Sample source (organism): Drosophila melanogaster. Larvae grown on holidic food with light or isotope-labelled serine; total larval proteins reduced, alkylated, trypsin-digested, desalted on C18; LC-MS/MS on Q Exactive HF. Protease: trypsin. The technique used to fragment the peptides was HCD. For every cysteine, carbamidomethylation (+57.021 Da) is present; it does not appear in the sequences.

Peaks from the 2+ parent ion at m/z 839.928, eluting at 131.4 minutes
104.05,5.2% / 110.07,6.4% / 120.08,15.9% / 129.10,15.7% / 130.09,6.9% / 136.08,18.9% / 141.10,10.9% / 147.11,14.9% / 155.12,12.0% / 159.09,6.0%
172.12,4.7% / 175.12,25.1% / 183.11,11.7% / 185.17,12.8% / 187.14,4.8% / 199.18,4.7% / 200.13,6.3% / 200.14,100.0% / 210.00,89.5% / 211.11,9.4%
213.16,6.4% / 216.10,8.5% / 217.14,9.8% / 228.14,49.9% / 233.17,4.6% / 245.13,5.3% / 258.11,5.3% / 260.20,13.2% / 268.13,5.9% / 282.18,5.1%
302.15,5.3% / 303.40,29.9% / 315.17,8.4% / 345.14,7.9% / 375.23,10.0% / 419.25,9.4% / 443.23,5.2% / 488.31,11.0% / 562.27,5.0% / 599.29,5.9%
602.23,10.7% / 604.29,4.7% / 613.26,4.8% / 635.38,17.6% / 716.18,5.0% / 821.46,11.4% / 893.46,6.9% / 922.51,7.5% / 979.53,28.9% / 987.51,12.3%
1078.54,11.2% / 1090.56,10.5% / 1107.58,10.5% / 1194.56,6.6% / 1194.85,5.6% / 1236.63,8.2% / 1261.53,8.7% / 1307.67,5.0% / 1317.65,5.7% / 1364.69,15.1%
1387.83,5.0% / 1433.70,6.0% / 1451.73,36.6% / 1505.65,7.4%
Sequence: NISGAEQGTWFLDLK
Conf.: almost certain
Formula: C76H115N19O24 | Backbone bonds with an ion: 13 of 14 | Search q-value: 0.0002 | Protein: Hydroxysteroid dehydrogenase-like protein 2 (Hsdl2, Q9VB10) | Position in protein: 330-344 | Species: Drosophila melanogaster | Observed mass: 1677.841 Da
Annotation:
104.05,5.2% ? / 110.07,6.4% ? / 120.08,15.9% Imm-F / 129.10,15.7% y1-H2O / 130.09,6.9% y1-NH3 / 136.08,18.9% ? / 141.10,10.9% ? / 147.11,14.9% y1 / 155.12,12.0% ? / 159.09,6.0% Imm-W
172.12,4.7% ? / 175.12,25.1% ? / 183.11,11.7% ? / 185.17,12.8% ? / 187.14,4.8% ? / 199.18,4.7% ? / 200.13,6.3% ? / 200.14,100.0% a2 / 210.00,89.5% ? / 211.11,9.4% b2-NH3
213.16,6.4% ? / 216.10,8.5% internal SGA / 217.14,9.8% ? / 228.14,49.9% b2 / 233.17,4.6% ? / 245.13,5.3% ? / 258.11,5.3% internal EQ / 260.20,13.2% y2 / 268.13,5.9% ? / 282.18,5.1% ?
302.15,5.3% ? / 303.40,29.9% ? / 315.17,8.4% b3 / 345.14,7.9% internal SGAE / 375.23,10.0% y3 / 419.25,9.4% ? / 443.23,5.2% b5 / 488.31,11.0% y4 / 562.27,5.0% internal WFLD / 599.29,5.9% ?
602.23,10.7% ? / 604.29,4.7% ? / 613.26,4.8% ? / 635.38,17.6% y5 / 716.18,5.0% ? / 821.46,11.4% y6 / 893.46,6.9% ? / 922.51,7.5% y7 / 979.53,28.9% y8 / 987.51,12.3% ?
1078.54,11.2% ? / 1090.56,10.5% y9-NH3 / 1107.58,10.5% y9 / 1194.56,6.6% ? / 1194.85,5.6% ? / 1236.63,8.2% y10 / 1261.53,8.7% ? / 1307.67,5.0% y11 / 1317.65,5.7% ? / 1364.69,15.1% y12
1387.83,5.0% ? / 1433.70,6.0% ? / 1451.73,36.6% y13 / 1505.65,7.4% ?